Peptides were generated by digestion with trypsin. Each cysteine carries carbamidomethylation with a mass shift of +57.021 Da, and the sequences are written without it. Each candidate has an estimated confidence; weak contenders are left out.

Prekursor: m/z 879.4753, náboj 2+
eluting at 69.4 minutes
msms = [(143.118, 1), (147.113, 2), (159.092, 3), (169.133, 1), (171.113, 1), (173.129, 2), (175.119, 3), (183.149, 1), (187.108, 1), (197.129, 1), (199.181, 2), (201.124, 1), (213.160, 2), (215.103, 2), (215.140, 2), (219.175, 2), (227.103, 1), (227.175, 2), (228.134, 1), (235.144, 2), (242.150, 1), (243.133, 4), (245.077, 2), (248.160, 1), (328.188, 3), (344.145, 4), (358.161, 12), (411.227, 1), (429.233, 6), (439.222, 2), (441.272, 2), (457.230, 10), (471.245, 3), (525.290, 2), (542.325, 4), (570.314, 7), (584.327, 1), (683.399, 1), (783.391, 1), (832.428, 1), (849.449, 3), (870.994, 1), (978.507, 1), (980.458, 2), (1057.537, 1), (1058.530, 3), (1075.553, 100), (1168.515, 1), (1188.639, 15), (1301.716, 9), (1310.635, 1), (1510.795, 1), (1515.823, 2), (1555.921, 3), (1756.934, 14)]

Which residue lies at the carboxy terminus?
R, arginine.

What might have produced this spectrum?
LEDVLIPEQQFTLGR
Est. probability: 99%

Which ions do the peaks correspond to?
- 143.118: internal-LG-CO
- 171.113: internal-LG
- 175.119: y1
- 187.108: internal-DV-CO
- 199.181: internal-LI-CO
- 213.160: internal-VL
- 215.103: internal-DV
- 215.140: a2
- 227.103: internal-PE
- 227.175: internal-LI
- 243.133: b2
- 245.077: internal-ED
- 328.188: internal-DVL
- 344.145: internal-EDV
- 358.161: b3
- 429.233: a4
- 439.222: b4-H2O
- 441.272: internal-DVLI
- 457.230: b4
- 570.314: b5
- 683.399: b6
- 832.428: y7-NH3
- 978.507: y8
- 1057.537: y9-H2O
- 1058.530: y9-NH3
- 1075.553: y9
- 1188.639: y10
- 1301.716: y11
- 1515.823: y13

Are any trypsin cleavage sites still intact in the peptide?
None.

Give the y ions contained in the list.
y1, y8, y9, y10, y11 and y13.

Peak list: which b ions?
b2, b3, b4, b5 and b6.

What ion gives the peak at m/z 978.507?
m/z 978.507 is due to y8, that is, the last 8 residues (EQQFTLGR), charge 1+.